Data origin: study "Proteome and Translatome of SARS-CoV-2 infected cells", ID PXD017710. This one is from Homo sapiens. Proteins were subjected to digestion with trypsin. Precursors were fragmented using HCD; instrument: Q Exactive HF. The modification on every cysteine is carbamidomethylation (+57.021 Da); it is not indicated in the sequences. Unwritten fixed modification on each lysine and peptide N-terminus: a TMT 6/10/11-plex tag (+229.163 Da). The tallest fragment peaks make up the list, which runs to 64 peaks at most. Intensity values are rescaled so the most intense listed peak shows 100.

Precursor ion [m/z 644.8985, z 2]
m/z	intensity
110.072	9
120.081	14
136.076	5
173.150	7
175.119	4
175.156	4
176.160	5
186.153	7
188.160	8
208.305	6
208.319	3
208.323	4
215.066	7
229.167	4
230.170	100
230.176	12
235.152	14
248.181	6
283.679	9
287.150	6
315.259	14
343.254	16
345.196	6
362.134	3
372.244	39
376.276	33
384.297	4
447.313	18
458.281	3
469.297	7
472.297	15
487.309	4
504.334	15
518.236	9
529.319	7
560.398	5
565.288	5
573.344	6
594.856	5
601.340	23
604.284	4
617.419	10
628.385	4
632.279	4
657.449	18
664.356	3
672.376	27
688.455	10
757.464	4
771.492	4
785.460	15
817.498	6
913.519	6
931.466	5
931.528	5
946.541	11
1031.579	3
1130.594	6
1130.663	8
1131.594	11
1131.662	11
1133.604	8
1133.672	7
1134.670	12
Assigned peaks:
376.276	y1
504.334	y2
617.419	y3
688.455	y4
817.498	y5
946.541	y6
343.254	b1
472.297	b2
601.340	b3
672.376	b4
785.460	b5
913.519	b6
487.309	y2-17
315.259	a1
573.344	a3
757.464	a5
230.170	tag ion
Possible peptides:
* IEEALQK, leaning, 65%
* LEEALQK, doubtful, 35%